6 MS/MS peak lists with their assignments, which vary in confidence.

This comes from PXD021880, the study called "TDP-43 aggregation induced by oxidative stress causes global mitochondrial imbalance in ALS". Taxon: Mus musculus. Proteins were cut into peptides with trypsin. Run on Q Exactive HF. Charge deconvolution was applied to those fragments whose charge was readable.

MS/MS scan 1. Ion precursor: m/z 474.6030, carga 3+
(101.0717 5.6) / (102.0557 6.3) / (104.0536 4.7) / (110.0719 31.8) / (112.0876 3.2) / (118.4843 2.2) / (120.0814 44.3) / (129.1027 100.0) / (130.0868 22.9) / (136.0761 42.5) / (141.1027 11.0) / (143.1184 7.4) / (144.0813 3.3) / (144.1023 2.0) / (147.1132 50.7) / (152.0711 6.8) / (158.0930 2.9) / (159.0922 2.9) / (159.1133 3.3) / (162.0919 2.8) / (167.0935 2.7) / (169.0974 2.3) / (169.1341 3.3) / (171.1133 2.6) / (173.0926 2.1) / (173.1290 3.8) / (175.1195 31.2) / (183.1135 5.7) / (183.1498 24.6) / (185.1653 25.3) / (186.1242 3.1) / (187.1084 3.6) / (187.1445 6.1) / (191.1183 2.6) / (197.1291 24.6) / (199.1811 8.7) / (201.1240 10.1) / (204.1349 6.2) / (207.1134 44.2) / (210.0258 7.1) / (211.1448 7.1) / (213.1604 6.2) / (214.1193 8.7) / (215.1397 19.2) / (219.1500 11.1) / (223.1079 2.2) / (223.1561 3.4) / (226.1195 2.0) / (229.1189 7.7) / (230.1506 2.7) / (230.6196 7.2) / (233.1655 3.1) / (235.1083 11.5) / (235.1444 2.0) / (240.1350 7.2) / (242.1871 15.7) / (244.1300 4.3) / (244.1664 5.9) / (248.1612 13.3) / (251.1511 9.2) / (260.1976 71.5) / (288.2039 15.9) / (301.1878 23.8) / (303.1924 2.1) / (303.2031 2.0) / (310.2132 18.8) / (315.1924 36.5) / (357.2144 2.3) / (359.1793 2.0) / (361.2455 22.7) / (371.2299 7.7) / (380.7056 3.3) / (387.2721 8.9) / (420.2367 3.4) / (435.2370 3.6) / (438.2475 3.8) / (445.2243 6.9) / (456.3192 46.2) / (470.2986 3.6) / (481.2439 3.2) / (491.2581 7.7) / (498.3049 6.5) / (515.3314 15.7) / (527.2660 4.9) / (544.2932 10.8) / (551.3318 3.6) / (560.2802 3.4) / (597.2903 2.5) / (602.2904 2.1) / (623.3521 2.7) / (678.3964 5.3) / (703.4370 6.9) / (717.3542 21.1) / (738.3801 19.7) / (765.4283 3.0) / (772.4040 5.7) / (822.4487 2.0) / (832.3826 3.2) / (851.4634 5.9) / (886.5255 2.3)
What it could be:
1. KQM(cam)VIDVLHPGK [likely]
2. K(cam)QMVIDVLHPGK [unlikely]
The peaks do not settle the modification site.
Ion assignments for the first candidate: 101.0717 -> imm(Q); 104.0536 -> imm(M); 110.0719 -> imm(H); 129.1027 -> y1-H2O; 130.0868 -> y1-NH3; 147.1132 -> y1; 186.1242 -> y2-H2O; 187.1084 -> y2-NH3; 204.1349 -> y2; 240.1350 -> b2-NH3; 301.1878 -> y3; 420.2367 -> y4-H2O; 438.2475 -> y4; 445.2243 -> b3; 527.2660 -> b4-NH3; 544.2932 -> b4; 551.3318 -> y5; 765.4283 -> y7; 772.4040 -> b6

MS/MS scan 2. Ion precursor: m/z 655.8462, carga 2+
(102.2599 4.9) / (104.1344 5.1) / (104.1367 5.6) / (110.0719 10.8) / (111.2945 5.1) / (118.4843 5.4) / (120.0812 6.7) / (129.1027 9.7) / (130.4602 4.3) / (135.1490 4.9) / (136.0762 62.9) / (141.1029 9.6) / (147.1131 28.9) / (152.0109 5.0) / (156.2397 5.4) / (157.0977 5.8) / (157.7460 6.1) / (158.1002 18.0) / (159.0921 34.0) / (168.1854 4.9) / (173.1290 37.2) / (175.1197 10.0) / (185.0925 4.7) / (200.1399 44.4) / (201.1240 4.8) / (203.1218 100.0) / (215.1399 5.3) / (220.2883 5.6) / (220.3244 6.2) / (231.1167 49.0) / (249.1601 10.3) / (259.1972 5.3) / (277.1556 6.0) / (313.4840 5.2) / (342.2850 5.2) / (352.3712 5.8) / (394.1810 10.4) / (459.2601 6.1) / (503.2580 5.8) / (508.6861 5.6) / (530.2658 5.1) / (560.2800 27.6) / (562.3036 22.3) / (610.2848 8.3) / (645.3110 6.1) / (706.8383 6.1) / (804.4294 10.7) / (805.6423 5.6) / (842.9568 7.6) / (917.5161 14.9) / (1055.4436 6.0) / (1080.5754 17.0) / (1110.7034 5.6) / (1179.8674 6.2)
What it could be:
1. MVYLLEC(pam)LQK [likely]
Ion assignments: 129.1027 -> y1-H2O; 136.0762 -> imm(Y); 147.1131 -> y1; 203.1218 -> a2; 231.1167 -> b2; 249.1601 -> internal YL-CO; 277.1556 -> internal YL; 394.1810 -> b3; 459.2601 -> y7++; 530.2658 -> internal LLEC(pam); 562.3036 -> y4; 804.4294 -> y6; 917.5161 -> y7; 1080.5754 -> y8

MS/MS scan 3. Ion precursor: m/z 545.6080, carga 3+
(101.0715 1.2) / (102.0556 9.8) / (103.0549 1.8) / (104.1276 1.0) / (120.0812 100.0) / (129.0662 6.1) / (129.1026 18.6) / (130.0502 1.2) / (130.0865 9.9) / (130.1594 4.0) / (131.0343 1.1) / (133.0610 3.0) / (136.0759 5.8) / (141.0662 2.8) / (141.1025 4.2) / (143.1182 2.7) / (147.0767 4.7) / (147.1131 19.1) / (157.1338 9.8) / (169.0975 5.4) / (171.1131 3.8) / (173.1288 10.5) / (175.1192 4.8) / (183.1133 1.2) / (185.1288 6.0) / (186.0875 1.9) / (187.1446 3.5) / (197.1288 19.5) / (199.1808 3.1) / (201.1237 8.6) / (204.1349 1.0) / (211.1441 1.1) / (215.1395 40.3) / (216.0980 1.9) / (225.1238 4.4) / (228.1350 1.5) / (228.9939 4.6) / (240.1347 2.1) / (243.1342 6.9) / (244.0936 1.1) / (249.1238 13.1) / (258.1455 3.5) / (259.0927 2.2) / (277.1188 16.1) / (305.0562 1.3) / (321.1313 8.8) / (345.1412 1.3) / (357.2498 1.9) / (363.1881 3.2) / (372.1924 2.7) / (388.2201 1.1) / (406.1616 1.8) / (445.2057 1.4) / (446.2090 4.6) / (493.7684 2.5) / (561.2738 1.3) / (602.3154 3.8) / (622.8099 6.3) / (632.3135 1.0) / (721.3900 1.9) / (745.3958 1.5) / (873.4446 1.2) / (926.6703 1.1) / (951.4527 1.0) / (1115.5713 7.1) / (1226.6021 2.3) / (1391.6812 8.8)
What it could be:
1. ELFEELDRPAASEK isolated at M+1 [confident]
Mods: none
Intensity explained: 67%
Backbone bonds with an ion: 8 of 13
Source protein: DEAH (Asp-Glu-Ala-His) box polypeptide 37 (Dhx37, Q6NZL1)
Residues: 804-817
Organism: Mus musculus
Residues whose order the peaks leave open: E1-L2, D7-R8, P9-A11, S12-E13
Ion assignments: 102.0556 -> a1; 120.0812 -> imm(F); 129.1026 -> y1-H2O; 130.0865 -> y1-NH3; 141.1025 -> internal PA-CO; 147.1131 -> y1; 169.0975 -> internal PA; 215.1395 -> a2; 225.1238 -> b2-H2O; 240.1347 -> internal PAA; 243.1342 -> b2; 249.1238 -> internal FE-CO; 258.1455 -> y2-H2O; 259.0927 -> internal EE; 277.1188 -> internal FE; 363.1881 -> y3; 372.1924 -> b3-H2O; 406.1616 -> internal FEE; 493.7684 -> y9++; 602.3154 -> y6; 622.8099 -> y11++; 873.4446 -> y8; 1115.5713 -> y10; 1226.6021 -> y11-H2O; 1391.6812 -> y12

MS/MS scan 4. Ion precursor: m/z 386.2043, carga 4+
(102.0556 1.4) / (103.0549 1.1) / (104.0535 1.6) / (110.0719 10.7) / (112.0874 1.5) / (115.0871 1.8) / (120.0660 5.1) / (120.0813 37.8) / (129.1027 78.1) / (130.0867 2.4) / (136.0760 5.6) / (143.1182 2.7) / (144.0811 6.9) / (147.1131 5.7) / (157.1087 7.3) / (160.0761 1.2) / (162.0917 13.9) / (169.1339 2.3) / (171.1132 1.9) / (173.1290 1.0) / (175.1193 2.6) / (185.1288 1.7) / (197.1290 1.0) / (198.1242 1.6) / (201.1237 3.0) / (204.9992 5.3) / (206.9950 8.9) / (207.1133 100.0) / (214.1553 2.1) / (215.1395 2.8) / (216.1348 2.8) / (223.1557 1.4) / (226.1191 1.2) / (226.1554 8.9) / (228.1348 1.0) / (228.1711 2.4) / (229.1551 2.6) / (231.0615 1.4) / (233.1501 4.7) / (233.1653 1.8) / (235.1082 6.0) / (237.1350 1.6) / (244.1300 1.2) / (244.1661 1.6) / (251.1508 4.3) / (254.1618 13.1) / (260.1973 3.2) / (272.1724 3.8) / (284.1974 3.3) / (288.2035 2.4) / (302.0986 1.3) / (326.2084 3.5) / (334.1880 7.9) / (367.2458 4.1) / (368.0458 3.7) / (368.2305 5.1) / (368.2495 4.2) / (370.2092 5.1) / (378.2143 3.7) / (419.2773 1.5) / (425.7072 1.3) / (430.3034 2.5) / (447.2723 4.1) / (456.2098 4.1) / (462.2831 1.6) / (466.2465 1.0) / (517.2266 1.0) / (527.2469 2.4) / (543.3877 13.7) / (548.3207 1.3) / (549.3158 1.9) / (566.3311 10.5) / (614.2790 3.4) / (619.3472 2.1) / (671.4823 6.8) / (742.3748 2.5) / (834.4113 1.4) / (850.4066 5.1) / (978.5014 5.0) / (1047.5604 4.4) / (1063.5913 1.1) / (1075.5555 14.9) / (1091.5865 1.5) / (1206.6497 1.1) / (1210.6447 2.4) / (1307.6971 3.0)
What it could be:
1. SFPKDDASKPVHLT [probable]
Mods: none
Intensity explained: 41%
Backbone bonds with an ion: 6 of 13
Source protein: Large ribosomal subunit protein uL3 (Rpl3, P27659)
Residues: 31-44
Organism: Mus musculus
Residues whose order the peaks leave open: S1-F2, K4-K9, P10-V11
Ion assignments: 102.0556 -> y1-H2O; 110.0719 -> imm(H); 120.0660 -> y1; 120.0813 -> imm(F); 207.1133 -> a2; 215.1395 -> y2-H2O; 233.1501 -> y2; 235.1082 -> b2; 302.0986 -> internal DDA; 334.1880 -> internal PVH; 370.2092 -> y3; 447.2723 -> internal PVHL; 456.2098 -> internal PKDD; 462.2831 -> internal KPVH; 527.2469 -> internal PKDDA; 548.3207 -> y5-H2O; 566.3311 -> y5; 614.2790 -> internal PKDDAS; 1210.6447 -> y11; 1307.6971 -> y12

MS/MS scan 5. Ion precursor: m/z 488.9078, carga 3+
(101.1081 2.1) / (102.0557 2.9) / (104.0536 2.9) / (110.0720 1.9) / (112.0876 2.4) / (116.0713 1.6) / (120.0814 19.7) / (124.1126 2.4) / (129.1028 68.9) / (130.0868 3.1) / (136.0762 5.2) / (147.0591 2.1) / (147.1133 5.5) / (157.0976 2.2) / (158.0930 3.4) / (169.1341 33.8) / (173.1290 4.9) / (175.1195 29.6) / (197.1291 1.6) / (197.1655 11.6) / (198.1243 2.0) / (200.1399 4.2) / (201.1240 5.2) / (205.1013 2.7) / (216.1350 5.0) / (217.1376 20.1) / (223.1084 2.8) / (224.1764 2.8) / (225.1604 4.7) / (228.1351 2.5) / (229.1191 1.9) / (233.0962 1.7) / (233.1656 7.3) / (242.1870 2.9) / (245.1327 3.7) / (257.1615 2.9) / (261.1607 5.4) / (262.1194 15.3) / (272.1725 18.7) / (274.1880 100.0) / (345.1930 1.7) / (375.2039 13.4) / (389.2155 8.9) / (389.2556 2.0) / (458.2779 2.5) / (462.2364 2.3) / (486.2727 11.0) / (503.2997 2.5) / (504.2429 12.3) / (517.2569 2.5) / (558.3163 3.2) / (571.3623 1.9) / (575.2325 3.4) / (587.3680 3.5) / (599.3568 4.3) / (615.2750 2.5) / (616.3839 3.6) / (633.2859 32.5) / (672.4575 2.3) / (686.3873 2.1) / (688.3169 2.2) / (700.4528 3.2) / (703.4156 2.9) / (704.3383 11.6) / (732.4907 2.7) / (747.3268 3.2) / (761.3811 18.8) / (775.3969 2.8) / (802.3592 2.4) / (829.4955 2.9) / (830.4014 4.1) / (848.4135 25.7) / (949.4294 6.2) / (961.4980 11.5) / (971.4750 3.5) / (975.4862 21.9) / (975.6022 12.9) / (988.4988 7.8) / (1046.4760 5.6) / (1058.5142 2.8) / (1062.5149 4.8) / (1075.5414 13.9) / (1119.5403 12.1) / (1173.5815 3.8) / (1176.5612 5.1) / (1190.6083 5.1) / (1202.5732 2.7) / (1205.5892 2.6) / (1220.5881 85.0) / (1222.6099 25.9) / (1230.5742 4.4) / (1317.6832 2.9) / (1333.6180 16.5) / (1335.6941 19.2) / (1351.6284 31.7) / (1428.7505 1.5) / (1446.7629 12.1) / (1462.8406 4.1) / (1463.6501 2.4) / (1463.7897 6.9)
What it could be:
1. LMTMQRPGPYDR [confident]
Mods: none
Intensity explained: 27%
Backbone bonds with an ion: 6 of 11
Source protein: Heterogeneous nuclear ribonucleoprotein H2 (Hnrnph2, P70333)
Residues: 201-212
Organism: Mus musculus
Residues whose order the peaks leave open: Q5-R6, P7-D11
Ion assignments: 104.0536 -> imm(M); 112.0876 -> imm(R-NH3); 136.0762 -> imm(Y); 158.0930 -> y1-NH3; 175.1195 -> y1; 217.1376 -> a2; 245.1327 -> b2; 517.2569 -> internal TMQR; 704.3383 -> y6; 761.3811 -> b6; 971.4750 -> y8-NH3; 988.4988 -> y8; 1119.5403 -> y9; 1202.5732 -> y10-H2O; 1220.5881 -> y10; 1333.6180 -> y11-H2O; 1351.6284 -> y11

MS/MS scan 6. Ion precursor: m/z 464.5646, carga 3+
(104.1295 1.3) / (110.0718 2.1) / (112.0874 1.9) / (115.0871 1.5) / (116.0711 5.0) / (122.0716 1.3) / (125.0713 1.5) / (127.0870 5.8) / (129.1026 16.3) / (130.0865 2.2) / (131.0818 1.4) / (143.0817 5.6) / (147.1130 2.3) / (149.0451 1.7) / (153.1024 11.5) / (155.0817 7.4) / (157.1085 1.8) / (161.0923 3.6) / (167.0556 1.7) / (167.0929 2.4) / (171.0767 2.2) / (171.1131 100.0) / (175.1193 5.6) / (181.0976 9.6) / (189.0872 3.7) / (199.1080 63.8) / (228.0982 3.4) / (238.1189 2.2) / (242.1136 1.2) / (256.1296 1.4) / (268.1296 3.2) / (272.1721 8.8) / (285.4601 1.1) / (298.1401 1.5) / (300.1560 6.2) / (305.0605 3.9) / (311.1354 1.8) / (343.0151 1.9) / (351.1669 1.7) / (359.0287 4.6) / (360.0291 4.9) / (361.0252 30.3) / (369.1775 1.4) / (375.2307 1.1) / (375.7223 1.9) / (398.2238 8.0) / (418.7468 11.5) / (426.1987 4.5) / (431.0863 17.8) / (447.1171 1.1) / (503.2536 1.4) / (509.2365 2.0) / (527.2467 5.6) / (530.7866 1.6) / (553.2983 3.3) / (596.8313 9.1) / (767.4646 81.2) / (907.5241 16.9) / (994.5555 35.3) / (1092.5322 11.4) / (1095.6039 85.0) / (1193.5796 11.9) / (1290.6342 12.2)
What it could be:
1. TPTSAS(ph)PGGKRPR [confident]
Mods: phosphorylation on S6
Intensity explained: 76%
Backbone bonds with an ion: 7 of 12
Source protein: MKI67 FHA domain-interacting nucleolar phosphoprotein (Nifk, Q91VE6)
Residues: 299-311
Organism: Mus musculus
Residues whose order the peaks leave open: A5-S6, P7-R11
Ion assignments: 112.0874 -> imm(R-NH3); 127.0870 -> internal PG-CO; 155.0817 -> internal PG; 157.1085 -> y1-H2O; 161.0923 -> internal TS-CO; 171.0767 -> internal TS-H2O; 171.1131 -> a2; 175.1193 -> y1; 181.0976 -> b2-H2O; 189.0872 -> internal TS; 199.1080 -> b2; 272.1721 -> y2; 300.1560 -> b3; 369.1775 -> b4-H2O; 375.7223 -> y7-NH3++; 418.7468 -> y8-H3PO4++; 503.2536 -> y9++; 527.2467 -> b6-H3PO4; 596.8313 -> y12-H3PO4++; 767.4646 -> y7; 907.5241 -> y9-H3PO4; 994.5555 -> y10-H3PO4; 1092.5322 -> y10; 1095.6039 -> y11-H3PO4; 1193.5796 -> y11; 1290.6342 -> y12